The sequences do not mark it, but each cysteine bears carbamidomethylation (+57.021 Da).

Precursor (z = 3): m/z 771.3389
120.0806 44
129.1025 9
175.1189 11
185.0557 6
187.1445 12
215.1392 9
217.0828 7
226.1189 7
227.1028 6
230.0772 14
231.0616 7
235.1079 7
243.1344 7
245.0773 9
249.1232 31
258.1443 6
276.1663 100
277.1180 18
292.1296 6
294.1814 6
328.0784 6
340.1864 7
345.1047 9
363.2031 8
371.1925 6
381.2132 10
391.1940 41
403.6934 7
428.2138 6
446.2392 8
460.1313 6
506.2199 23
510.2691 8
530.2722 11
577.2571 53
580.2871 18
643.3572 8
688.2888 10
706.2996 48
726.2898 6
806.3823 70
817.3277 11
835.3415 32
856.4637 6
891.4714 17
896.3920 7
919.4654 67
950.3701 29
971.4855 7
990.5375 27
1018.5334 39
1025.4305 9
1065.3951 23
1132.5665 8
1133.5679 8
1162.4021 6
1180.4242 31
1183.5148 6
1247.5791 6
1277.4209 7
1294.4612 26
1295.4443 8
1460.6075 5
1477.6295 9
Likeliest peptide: FEFRPELVNDDDEEADDTR
Estimated probability: 0.99
Share of listed intensity explained: 81%
From protein: Zinc finger CCCH domain-containing protein 15 (ZC3H15, Q8WU90)
Precursor neutral mass: 2310.995 Da
Stretches of unproven order: F1-E2, F3-R4, P5-E6
Peak labels: 120.0806 = immonium F, 175.1189 = y1, 215.1392 = internal EL-CO, 217.0828 = internal DT, 227.1028 = internal PE, 230.0772 = internal ND, 231.0616 = internal DD, 243.1344 = internal EL, 245.0773 = internal DE, 249.1232 = a2, 276.1663 = y2, 277.1180 = b2, 340.1864 = internal PEL, 345.1047 = internal NDD, 391.1940 = y3, 403.6934 = b6^2, 460.1313 = internal NDDD, 506.2199 = y4, 530.2722 = internal EFRP, 577.2571 = y5, 580.2871 = b4, 688.2888 = y6-H2O, 706.2996 = y6, 806.3823 = b6, 817.3277 = y7-H2O, 835.3415 = y7, 891.4714 = a7, 919.4654 = b7, 950.3701 = y8, 990.5375 = a8, 1018.5334 = b8, 1065.3951 = y9, 1162.4021 = y10-H2O, 1180.4242 = y10, 1294.4612 = y11

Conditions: This one is from Homo sapiens. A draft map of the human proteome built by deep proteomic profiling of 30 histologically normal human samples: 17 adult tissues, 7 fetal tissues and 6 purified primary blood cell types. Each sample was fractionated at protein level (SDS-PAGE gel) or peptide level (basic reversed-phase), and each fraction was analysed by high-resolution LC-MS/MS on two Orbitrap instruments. Sample details: clinical group: histologically normal; time: adult; material: B cells; extract: basic reversed-phase peptide fractionation; method: basic reversed-phase fractionation, LTQ Orbitrap Elite; fraction: 02. The data were collected using HCD fragmentation.